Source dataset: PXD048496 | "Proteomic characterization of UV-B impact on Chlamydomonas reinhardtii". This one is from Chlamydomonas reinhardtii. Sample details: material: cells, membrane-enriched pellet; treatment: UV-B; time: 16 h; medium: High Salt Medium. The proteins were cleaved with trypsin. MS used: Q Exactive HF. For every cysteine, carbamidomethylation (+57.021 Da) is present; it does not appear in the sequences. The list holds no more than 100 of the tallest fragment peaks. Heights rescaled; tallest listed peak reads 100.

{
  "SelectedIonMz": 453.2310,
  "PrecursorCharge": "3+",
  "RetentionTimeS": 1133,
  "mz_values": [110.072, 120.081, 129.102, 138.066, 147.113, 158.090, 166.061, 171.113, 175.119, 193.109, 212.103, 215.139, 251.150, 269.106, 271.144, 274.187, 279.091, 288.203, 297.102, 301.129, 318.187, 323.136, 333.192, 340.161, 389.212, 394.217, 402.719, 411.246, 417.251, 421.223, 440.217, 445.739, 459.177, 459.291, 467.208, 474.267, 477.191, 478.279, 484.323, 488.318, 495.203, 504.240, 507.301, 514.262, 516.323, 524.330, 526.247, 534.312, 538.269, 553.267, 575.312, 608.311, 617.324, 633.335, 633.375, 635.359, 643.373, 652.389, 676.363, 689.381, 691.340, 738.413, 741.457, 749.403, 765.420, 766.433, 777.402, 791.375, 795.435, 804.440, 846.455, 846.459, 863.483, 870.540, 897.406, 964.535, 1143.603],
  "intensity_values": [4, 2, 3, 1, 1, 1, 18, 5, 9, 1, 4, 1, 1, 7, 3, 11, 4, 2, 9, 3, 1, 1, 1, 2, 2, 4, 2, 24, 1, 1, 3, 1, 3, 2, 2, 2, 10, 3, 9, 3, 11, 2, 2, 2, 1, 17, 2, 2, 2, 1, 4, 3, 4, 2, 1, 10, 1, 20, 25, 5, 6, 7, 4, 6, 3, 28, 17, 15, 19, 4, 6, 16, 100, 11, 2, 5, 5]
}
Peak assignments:
175.119	y1 +R
274.187	y2 +V
411.246	y3 +H
524.330	y4 +L
652.389	y5 +Q
766.433	y6 +N
863.483	y7 +P
964.535	y8 +T
166.061	b1 +[Formyl]-H
297.102	b2 +M
495.203	b4 +PT
158.090	y1-17
394.217	y3-17
507.301	y4-17
635.359	y5-17
318.187	y5-17(2+)
749.403	y6-17
846.459	y7-17
279.091	b2-18
477.191	b4-18
138.066	a1
269.106	a2
467.208	a4
212.103	PN internal
251.150	LH internal
340.161	PNQ internal
478.279	QLHV internal
110.072	imm. H
Candidate: [Formyl]-HMPTPNQLHVR
How sure: 90%
Molecular formula: C58H92N20O16S
Theoretical neutral mass: 1356.6721 Da
Share of listed intensity explained: 61%
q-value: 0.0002
Species: Chlamydomonas reinhardtii